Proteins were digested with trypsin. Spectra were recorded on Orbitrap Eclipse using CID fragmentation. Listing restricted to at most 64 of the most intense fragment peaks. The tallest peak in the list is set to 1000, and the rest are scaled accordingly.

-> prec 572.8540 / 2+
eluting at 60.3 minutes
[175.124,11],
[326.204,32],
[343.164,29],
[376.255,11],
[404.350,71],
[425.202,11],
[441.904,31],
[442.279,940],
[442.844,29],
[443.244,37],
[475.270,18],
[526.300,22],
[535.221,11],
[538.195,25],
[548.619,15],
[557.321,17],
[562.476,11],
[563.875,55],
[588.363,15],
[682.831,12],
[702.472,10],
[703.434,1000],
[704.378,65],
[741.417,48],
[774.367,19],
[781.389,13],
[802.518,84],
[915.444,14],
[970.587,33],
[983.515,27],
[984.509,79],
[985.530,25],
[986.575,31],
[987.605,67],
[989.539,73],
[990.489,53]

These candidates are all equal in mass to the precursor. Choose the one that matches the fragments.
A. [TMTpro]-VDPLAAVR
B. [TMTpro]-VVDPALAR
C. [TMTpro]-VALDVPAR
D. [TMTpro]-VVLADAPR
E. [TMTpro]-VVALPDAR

C, which is [TMTpro]-VALDVPAR. b and y ions matched in the spectrum: 3 for A, 3 for B, 7 for C, 4 for D and 3 for E.

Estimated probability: 0.99
Peaks accounted for:
703.434  b4
442.279  y4
802.518  b5
741.417  y7
970.587  b7
557.321  y5
175.124  y1